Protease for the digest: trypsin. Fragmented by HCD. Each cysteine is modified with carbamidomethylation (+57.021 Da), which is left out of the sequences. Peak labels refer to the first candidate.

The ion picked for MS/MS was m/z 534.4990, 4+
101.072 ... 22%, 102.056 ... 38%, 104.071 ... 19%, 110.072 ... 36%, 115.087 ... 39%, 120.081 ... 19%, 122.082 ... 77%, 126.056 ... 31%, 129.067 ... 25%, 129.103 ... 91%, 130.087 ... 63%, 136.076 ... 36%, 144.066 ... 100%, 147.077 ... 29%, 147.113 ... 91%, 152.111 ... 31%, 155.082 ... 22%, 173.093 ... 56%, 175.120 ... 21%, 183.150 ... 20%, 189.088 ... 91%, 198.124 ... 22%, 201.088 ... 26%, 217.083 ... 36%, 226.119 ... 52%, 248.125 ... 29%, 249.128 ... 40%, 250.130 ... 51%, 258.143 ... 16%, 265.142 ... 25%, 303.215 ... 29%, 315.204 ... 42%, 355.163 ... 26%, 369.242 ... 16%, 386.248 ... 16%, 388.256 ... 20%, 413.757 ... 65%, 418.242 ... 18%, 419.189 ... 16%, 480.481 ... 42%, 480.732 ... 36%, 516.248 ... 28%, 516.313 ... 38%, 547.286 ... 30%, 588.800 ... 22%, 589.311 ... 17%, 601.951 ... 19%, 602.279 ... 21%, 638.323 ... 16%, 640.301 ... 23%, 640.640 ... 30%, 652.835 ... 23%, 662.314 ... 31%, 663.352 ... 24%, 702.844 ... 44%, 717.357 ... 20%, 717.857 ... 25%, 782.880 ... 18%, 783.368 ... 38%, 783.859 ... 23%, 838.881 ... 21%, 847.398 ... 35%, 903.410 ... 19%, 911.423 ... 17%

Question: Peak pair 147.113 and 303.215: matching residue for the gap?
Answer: Taking the difference yields 156.102, in agreement with arginine (R), residue mass 156.101.

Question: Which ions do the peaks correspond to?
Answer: 101.072 imm. Q | 102.056 imm. E | 129.103 y1-H2O | 130.087 y1-NH3 | 147.113 y1 | 152.111 y2^2 | 189.088 a2 | 217.083 b2 | 265.142 y4-H2O^2 | 303.215 y2 | 355.163 int. PQE | 418.242 y3 | 480.481 y16^4 | 480.732 y16^4+i | 547.286 y4 | 588.800 y10^2 | 640.301 y16^3 | 640.640 y16^3+i | 652.835 y11^2 | 662.314 y5 | 717.357 y12^2 | 717.857 y12^2+i | 782.880 y13^2 | 838.881 y14-NH3^2 | 847.398 y14^2 | 911.423 y15^2

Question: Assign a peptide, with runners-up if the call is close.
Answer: DTPQEMEQTRSAVDEDRK
Assignment confidence: 99%